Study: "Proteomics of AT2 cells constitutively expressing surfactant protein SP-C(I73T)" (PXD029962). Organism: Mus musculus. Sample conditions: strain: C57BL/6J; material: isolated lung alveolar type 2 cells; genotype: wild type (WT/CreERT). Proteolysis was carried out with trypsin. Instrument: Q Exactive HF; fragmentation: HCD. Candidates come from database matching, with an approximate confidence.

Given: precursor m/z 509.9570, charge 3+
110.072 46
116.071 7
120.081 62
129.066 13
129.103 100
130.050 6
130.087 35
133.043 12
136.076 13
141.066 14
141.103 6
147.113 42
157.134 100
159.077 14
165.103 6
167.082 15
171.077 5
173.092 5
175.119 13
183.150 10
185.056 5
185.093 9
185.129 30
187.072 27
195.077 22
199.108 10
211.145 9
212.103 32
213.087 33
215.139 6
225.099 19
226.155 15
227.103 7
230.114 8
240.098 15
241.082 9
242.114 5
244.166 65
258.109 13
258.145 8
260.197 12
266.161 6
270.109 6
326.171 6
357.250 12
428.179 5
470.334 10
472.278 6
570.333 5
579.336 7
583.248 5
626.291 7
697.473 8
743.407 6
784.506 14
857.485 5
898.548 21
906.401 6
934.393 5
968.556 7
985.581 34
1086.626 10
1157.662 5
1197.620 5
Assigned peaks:
y1 +K 147.113
y2 +L 260.197
y4 +PL 470.334
y6 +AR 697.473
y7 +S 784.506
y8 +N 898.548
y9 +S 985.581
y10 +T 1086.626
y11 +A 1157.662
y11^2+ 579.336
b2 +AL 185.129
y1-H2O 129.103
y1-NH3 130.087
y9-NH3 968.556
y11-H2O^2+ 570.333
a2 157.134
internal-ADA 258.109
Possible peptides:
1) ALADATSNSARPLLK	0.99
Modifications: none; Elemental formula: C65H114N20O22; Cleavages seen: 10 of 14; Protein match: Phospholipid-transporting ATPase (Atp11a, E9Q3G7); Observed mass: 1526.849 Da